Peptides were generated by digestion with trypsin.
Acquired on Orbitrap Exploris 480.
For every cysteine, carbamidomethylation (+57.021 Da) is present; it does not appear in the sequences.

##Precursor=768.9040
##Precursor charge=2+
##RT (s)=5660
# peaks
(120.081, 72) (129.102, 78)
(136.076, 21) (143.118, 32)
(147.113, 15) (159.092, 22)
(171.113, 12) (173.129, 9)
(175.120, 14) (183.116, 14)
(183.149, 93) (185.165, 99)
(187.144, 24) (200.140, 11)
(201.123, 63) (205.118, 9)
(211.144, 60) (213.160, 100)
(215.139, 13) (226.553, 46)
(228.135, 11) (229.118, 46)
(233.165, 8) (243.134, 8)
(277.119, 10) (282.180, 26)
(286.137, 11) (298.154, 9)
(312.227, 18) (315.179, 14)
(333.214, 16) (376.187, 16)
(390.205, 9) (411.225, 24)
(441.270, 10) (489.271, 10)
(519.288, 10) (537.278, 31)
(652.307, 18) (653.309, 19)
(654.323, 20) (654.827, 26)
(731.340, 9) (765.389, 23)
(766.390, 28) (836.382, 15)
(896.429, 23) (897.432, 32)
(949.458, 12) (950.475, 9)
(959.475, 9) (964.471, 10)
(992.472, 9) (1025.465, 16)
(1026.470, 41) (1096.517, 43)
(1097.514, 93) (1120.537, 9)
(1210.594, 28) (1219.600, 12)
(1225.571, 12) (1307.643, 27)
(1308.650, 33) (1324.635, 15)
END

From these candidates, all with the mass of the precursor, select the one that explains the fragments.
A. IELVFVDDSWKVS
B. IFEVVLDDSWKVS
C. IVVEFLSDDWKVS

Answer: C

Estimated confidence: very high
Assignments: F immonium at 120.08 | W immonium at 159.09 | a(2) at 185.17 | y(2) at 205.12 | b(2) at 213.16 | b(3) at 312.23 | y(3) at 333.21 | VEF internal at 376.19 | b(4) at 441.27 | VEFL internal at 489.27 | y(4) at 519.29 | y(6)-H2O at 731.34 | y(7) at 836.38 | y(8) at 949.46 | y(9) at 1096.52 | y(10) at 1225.57 | y(11) at 1324.64